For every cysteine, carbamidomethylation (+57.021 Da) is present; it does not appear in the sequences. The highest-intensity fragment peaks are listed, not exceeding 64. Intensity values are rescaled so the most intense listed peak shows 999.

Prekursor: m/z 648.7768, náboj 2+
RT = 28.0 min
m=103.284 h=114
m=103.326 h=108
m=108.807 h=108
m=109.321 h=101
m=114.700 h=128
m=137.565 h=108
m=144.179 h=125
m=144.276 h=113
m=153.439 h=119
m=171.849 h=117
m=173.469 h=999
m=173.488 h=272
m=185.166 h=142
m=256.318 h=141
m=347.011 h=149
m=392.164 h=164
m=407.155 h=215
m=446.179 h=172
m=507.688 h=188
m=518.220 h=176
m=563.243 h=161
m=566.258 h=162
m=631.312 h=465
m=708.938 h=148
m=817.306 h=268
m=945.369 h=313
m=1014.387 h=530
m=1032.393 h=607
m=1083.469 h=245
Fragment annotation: {"446.179": "b3", "817.306": "b6", "945.369": "b8", "1032.393": "b9", "1014.387": "b9-H2O", "507.688": "b9-H2O++"}
Putative IDs:
* RECPNCGASVF | 0.80
Measured neutral mass: 1295.539 Da

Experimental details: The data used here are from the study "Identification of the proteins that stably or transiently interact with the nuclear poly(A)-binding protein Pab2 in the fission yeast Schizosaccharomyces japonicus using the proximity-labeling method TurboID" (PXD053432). Species: Schizosaccharomyces japonicus. Sample details: material: vegetative cells; genotype: parental strain (untagged); treatment: no bait (parental control); extract: streptavidin enrichment of biotinylated proteins. The peptides result from digestion with trypsin. The peptide ions were fragmented by HCD; the mass spectrometer was Orbitrap Fusion.